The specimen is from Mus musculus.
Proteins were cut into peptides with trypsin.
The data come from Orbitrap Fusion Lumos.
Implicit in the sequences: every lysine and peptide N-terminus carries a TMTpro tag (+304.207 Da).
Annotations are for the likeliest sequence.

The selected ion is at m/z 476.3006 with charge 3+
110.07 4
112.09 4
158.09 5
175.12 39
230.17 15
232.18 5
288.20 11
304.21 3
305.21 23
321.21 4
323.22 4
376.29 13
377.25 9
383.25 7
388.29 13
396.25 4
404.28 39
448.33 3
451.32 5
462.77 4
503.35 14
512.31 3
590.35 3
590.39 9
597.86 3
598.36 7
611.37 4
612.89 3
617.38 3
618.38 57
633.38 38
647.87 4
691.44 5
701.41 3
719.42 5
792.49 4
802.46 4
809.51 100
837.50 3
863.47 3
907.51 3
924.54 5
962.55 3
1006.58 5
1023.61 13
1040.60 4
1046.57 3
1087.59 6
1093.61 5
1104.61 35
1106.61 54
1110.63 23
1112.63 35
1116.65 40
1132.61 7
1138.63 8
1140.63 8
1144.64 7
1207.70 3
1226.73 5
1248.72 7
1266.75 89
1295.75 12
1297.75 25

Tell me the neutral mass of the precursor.
Mass (neutral) 1425.880 Da, computed as (m/z − 1.00728) × 3.

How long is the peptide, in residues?
Number of residues: 7.

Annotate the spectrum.
175.12 = y1 +R, 304.21 = y2^2 +K, 809.51 = y4 +TT, 924.54 = y5 +D, 462.77 = y5^2, 1023.61 = y6 +V, 512.31 = y6^2, 404.28 = b1 +V, 503.35 = b2 +V, 618.38 = b3 +D, 719.42 = b4 +T, 158.09 = y1-NH3, 691.44 = y3-NH3, 792.49 = y4-NH3, 396.25 = y4-H2O^2, 907.51 = y5-NH3, 1006.58 = y6-NH3, 701.41 = b4-H2O, 802.46 = b5-H2O, 376.29 = a1, 112.09 = imm R-NH3, 305.21 = whole tag

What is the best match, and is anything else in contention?
VVDTTKR [confident, 99%]

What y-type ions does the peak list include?
y1, y2, y4, y5 and y6.

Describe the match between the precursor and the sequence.
The m/z should be 476.3006 in theory, so the error is -0.1 ppm.

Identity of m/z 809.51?
m/z: 809.51 | Ion: y4 | Description: the last 4 residues (TTKR), charge 1+

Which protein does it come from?
Titin (Ttn, A2ASS6), residues 31139 to 31145.